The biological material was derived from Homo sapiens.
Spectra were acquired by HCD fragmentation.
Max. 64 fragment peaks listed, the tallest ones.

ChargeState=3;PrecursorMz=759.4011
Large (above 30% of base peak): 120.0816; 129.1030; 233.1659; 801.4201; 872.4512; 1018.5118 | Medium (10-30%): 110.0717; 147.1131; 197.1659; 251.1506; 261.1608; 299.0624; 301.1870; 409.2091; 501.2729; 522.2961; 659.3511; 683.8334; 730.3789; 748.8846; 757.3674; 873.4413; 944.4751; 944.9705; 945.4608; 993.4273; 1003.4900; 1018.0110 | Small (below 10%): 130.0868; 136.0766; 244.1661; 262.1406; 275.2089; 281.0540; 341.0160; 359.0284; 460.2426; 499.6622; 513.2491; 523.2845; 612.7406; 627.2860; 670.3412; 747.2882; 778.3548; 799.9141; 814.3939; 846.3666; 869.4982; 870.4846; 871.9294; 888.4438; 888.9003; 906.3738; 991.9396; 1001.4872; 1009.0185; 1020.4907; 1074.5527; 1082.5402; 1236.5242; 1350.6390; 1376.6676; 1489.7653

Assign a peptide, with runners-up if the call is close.
KIFIYDGRGDNQPLHIFDK - 99%

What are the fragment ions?
mz,ion
147.11,y1 +K
262.14,y2 +D
409.21,y3 +F
522.30,y4 +I
659.35,y5 +H
869.50,y7 +PL
748.88,y13++
944.48,y16++ +IYD
1018.01,y17++ +F
1074.55,y18++ +I
129.10,y1-H2O
130.09,y1-NH3
513.25,int(HIFD)
110.07,H immonium
120.08,F immonium
136.08,Y immonium
944.97,y16++ isotope
1018.51,y17++ isotope

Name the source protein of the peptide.
Peptidylprolyl isomerase domain and WD repeat-containing protein 1 (PPWD1, Q96BP3), residues 202 to 220.

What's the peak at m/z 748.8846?
Ion y13++ is the peak at m/z 748.8846: the last 13 residues (GRGDNQPLHIFDK), charge 2+.